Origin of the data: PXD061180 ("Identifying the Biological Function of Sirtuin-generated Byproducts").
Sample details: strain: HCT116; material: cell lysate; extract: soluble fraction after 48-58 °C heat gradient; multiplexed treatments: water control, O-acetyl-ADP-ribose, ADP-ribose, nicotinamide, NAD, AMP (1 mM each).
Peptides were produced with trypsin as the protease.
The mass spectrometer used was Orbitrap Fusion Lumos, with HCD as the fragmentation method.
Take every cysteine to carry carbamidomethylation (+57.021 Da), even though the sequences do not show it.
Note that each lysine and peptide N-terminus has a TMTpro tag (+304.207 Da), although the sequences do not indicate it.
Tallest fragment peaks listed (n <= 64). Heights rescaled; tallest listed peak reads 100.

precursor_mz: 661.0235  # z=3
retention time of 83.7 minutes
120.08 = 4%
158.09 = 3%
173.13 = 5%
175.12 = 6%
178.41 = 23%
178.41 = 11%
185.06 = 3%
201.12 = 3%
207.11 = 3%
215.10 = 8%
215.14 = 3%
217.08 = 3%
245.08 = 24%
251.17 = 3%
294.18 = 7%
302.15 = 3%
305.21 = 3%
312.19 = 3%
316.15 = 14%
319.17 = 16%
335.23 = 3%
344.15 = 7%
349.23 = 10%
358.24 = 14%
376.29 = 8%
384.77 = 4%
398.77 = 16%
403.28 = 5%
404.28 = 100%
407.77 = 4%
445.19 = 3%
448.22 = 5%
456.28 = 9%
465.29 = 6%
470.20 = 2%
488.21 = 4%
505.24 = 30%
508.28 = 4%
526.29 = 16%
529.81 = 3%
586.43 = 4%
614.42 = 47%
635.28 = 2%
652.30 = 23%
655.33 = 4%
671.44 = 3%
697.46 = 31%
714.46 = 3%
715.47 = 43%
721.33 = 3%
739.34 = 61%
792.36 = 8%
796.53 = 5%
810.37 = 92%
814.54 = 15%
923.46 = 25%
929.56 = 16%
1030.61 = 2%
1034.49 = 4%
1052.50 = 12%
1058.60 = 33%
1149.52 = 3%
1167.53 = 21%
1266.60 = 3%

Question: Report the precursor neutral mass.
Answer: It comes to 1980.049 Da, via (m/z − 1.00728) × 3.

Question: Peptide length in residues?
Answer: 16 residues in total.

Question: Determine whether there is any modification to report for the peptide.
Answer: None.

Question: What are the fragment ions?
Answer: 175.12 (y(1) +R); 319.17 (y(3) +GS); 448.22 (y(4) +E); 505.24 (y(5) +G); 652.30 (y(6) +F); 739.34 (y(7) +S); 810.37 (y(8) +A); 923.46 (y(9) +I); 1052.50 (y(10) +E); 1167.53 (y(11) +D); 1266.60 (y(12) +V); 404.28 (b(1) +V); 614.42 (b(3) +PL); 715.47 (b(4) +T); 814.54 (b(5) +V); 929.56 (b(6) +D); 1058.60 (b(7) +E); 158.09 (y(1)-NH3); 302.15 (y(3)-NH3); 488.21 (y(5)-NH3); 635.28 (y(6)-NH3); 721.33 (y(7)-H2O); 792.36 (y(8)-H2O); 1034.49 (y(10)-H2O); 1149.52 (y(11)-H2O); 697.46 (b(4)-H2O); 796.53 (b(5)-H2O); 376.29 (a(1)); 586.43 (a(3)); 1030.61 (a(7)); 173.13 (internal TV-CO); 201.12 (internal TV); 215.10 (internal VD); 215.14 (internal LT); 217.08 (internal DE-CO); 245.08 (internal DE); 294.18 (internal PLT-H2O); 312.19 (internal PLT); 316.15 (internal TVD); 344.15 (internal VDE); 445.19 (internal TVDE); 526.29 (internal PLTVD); 655.33 (internal PLTVDE); 120.08 (immonium F); 305.21 (whole tag)

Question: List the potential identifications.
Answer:
1. VPLTVDEIASFGEGSR, probability 99%

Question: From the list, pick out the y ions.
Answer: y1, y3, y4, y5, y6, y7, y8, y9, y10, y11 and y12.

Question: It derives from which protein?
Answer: FYVE and coiled-coil domain-containing protein 1 (FYCO1, Q9BQS8), residues 1350 to 1365.

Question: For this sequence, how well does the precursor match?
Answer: Error in ppm: -0.1 (calculated m/z 661.0236).

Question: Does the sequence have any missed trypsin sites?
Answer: None present.